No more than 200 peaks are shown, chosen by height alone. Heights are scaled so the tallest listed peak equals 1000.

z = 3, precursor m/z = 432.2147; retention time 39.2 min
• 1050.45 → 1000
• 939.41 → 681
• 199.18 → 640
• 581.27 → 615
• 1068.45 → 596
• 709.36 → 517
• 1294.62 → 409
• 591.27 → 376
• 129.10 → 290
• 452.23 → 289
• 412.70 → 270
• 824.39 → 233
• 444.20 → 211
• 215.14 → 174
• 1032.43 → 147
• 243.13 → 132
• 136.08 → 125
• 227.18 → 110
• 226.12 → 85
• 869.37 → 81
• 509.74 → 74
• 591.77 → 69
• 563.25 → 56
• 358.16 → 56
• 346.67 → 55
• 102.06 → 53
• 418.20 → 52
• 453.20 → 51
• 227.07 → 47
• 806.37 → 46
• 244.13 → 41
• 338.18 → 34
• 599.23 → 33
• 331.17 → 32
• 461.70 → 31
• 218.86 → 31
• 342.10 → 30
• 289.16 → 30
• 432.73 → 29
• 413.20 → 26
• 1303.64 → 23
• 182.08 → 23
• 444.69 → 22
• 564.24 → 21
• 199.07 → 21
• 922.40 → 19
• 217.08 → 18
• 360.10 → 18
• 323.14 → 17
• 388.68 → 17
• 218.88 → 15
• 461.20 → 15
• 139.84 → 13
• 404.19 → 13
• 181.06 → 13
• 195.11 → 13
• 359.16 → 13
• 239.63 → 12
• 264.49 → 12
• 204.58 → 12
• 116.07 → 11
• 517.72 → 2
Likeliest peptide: LLEDDKENRY (0.99)
Chemical formula: C55H87N15O21; Error: +1.7 ppm; Bond coverage: 9 of 9; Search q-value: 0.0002; Protein match: Poly [ADP-ribose] polymerase 1 (PARP1, P09874); Protein positions: 574-583; Precursor neutral mass: 1293.622 Da
Assignments: 182.08 y1 | 338.18 y2 | 452.23 y3 | 581.27 y4 | 709.36 y5 | 824.39 y6 | 412.70 y6++ | 939.41 y7 | 1068.45 y8 | 591.27 y9++ | 227.18 b2 | 563.25 y4-H2O | 564.24 y4-NH3 | 346.67 y5-NH3++ | 806.37 y6-H2O | 404.19 y6-NH3++ | 922.40 y7-NH3 | 461.20 y7-H2O++ | 461.70 y7-NH3++ | 1050.45 y8-H2O | 199.18 a2 | 215.14 internal-LE-CO | 243.13 internal-LE | 244.13 internal-DK | 342.10 internal-EDD-H2O | 358.16 internal-LED | 359.16 internal-DDK | 360.10 internal-EDD | 102.06 immonium E | 136.08 immonium Y | 413.20 y6++ iso1 | 591.77 y9++ iso1

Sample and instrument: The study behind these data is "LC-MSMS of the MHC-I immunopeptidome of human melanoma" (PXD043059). Sample: Homo sapiens. Conditions of this sample: extract: MHC class I immunoprecipitated peptides. The analysis was done without digesting the sample with a protease. Instrument: orbitrap.